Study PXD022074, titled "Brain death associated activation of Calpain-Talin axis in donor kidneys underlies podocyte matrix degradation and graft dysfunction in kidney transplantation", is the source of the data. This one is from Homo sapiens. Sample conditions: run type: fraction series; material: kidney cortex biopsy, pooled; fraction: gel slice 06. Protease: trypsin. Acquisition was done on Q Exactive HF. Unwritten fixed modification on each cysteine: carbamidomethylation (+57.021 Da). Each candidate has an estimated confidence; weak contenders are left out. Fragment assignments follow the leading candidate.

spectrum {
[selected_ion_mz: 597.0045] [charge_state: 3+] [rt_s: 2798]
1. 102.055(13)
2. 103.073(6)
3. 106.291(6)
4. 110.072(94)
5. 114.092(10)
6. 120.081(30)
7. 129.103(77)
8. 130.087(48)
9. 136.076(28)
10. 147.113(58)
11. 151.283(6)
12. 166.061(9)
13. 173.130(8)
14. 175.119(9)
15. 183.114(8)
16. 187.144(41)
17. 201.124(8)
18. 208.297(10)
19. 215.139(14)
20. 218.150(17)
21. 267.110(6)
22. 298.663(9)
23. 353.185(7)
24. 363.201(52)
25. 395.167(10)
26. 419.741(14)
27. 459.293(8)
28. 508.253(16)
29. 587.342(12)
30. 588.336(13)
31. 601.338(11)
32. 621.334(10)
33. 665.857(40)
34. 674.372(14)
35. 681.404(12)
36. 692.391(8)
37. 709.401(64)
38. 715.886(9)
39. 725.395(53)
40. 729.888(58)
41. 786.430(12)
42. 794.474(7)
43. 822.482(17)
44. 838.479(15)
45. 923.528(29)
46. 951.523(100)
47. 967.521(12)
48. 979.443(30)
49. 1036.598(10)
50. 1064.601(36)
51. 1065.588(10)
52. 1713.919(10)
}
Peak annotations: [(102.055, "immonium E"), (110.072, "immonium H"), (114.092, "a1"), (129.103, "y1-H2O"), (130.087, "y1-NH3"), (147.113, "y1"), (201.124, "y2-NH3"), (218.150, "y2"), (267.110, "internal HE"), (298.663, "b5++"), (363.201, "y6++"), (395.167, "internal HEQ"), (419.741, "y7++"), (459.293, "y4"), (508.253, "internal IHEQ"), (588.336, "y5"), (601.338, "b10++"), (665.857, "b11++"), (681.404, "a6"), (709.401, "b6"), (725.395, "y6"), (729.888, "b12++"), (786.430, "b13++"), (822.482, "b7"), (838.479, "y7"), (923.528, "a8"), (951.523, "b8"), (967.521, "y8"), (1064.601, "b9")]
Peptide: (ac)-VNRPSLLEIHEQLAK
Conf.: low, 50%
Observed mass: 1787.992 Da